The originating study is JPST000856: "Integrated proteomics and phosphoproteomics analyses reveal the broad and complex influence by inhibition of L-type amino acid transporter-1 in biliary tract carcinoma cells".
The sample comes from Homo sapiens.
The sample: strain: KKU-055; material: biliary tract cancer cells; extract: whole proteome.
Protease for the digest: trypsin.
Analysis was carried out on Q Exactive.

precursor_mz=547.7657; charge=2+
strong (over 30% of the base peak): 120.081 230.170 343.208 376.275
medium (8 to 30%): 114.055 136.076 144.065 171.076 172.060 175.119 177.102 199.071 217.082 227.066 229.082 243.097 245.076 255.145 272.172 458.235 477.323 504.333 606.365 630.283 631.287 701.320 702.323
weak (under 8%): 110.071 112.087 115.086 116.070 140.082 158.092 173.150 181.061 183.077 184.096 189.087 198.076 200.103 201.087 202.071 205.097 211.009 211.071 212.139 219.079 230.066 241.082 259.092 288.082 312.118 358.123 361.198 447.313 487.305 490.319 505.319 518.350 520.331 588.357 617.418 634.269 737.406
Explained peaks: [(376.28, "y1 +K(tmt)"), (477.32, "y2 +T"), (606.37, "y3 +E"), (737.41, "y4 +M"), (114.06, "b1 +(ac)-A"), (243.10, "b2 +E"), (358.12, "b3 +D"), (588.36, "y3-H2O"), (230.17, "tag ion")]
Putative peptide: (ac)-AEDMETK(tmt)
Estimated confidence: secure, 99%
Not ruled out: n/a
Explained intensity: 23%
Species: Homo sapiens
Stretches of unproven order: none